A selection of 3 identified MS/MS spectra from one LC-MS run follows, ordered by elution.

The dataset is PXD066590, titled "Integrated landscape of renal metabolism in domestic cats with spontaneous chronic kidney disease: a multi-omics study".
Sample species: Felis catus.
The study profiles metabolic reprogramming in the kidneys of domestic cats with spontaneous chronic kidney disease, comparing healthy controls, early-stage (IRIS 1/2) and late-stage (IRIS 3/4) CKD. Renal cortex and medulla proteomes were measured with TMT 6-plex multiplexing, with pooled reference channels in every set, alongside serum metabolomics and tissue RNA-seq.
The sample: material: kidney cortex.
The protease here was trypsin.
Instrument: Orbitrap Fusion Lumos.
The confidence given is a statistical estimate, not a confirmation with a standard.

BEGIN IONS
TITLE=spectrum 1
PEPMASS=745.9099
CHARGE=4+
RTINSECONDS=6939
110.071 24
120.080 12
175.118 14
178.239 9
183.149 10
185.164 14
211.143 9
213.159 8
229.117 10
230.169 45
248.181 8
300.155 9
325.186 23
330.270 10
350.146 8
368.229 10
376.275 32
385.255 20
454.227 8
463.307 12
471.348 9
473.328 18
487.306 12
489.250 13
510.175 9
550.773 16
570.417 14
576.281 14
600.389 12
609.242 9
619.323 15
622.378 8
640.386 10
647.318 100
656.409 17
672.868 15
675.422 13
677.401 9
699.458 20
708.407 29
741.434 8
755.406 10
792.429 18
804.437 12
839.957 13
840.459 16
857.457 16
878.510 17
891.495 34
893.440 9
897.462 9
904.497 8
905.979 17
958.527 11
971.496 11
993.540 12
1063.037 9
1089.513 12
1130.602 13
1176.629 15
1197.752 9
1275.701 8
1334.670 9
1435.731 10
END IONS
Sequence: VLK(tmt)EVEAVVPDHC(cam)VFASNTSALPIR - 90%
Molecular formula: C130[13C]4H219N34[15N]O39S | Theoretical neutral mass: 2979.6055 Da | Error: +1.7 ppm
What each peak is:
110.071  imm H
120.080  imm F
175.118  y1
185.164  a2
213.159  b2
230.169  whole tag
300.155  VEA internal
350.146  PDH internal
368.229  y3-NH3
385.255  y3
510.175  PDHC(cam) internal
570.417  b3
600.389  LK(tmt)E internal
609.242  PDHC(cam)V internal
656.409  y6
699.458  b4
958.527  y9
1176.629  y11
1275.701  y12
1435.731  y13

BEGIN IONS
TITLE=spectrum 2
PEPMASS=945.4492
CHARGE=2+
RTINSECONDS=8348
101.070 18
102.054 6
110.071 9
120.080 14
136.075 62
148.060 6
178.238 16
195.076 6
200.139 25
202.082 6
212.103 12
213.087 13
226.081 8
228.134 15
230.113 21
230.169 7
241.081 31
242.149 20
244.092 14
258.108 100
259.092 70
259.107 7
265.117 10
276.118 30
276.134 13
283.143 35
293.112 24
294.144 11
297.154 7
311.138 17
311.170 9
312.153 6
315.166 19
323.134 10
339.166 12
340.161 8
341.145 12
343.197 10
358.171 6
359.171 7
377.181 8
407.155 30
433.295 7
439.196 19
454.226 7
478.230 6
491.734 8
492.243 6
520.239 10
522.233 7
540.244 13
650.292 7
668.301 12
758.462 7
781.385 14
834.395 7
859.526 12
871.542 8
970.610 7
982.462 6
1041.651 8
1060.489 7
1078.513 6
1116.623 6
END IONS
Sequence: YFQTQINSLYENIQE - 99%
Molecular formula: C85H124N20O29 | Theoretical neutral mass: 1888.8843 Da | Error: -0.2 ppm
What each peak is:
101.070  imm Q
102.054  imm E
120.080  imm F
136.075  imm Y
148.060  y1
200.139  IN-CO internal
202.082  NS internal
212.103  QT-H2O internal
226.081  EN-H2O internal
228.134  IN internal
230.113  QT internal
242.149  QI internal
244.092  EN internal
258.108  y2-H2O
259.092  y2-NH3
265.117  YE-CO internal
276.118  y2
276.134  FQ internal
283.143  a2
293.112  YE internal
297.154  INS-H2O internal
311.138  b2
315.166  INS internal
340.161  QTQ-H2O internal
343.197  TQI internal
358.171  QTQ internal
359.171  FQT-H2O internal
377.181  FQT internal
407.155  YEN internal
439.196  b3
478.230  NSLY internal
520.239  LYEN internal
522.233  b4-H2O
540.244  b4
650.292  b5-H2O
668.301  b5
781.385  b6
982.462  b8
1078.513  b9-NH3

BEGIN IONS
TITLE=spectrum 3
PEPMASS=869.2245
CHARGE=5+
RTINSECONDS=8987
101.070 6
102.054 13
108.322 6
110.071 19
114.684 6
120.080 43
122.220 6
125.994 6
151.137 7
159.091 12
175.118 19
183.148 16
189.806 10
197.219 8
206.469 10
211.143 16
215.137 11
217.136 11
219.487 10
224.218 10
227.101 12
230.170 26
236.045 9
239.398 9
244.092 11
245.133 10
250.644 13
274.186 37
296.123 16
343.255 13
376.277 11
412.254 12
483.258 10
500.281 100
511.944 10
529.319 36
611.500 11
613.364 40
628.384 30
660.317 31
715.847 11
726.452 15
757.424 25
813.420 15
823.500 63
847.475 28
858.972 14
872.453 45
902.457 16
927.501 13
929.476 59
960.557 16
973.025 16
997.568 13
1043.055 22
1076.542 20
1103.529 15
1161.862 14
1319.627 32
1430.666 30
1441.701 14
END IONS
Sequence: (tmt)-LGEVEDGFNEIMLEAVDLHHHQNNDEESSPLLPEVR with an M+1 precursor - 90%
Molecular formula: C184[13C]4H291N50[15N]O65S | Theoretical neutral mass: 4340.0858 Da
What each peak is:
101.070  imm Q
102.054  imm E
110.071  imm H
120.080  imm F
175.118  y1
183.148  PL-CO internal
211.143  PL internal
217.136  IM-CO internal
227.101  PE internal
230.170  whole tag
244.092  NE internal
245.133  IM internal
250.644  y4++
274.186  y2
343.255  b1
412.254  y7++
483.258  y4-NH3
500.281  y4
529.319  b3
613.364  y5
628.384  b4
726.452  y6
757.424  b5
823.500  y7
872.453  b6
929.476  b7
997.568  y9
1076.542  b8
1319.627  b10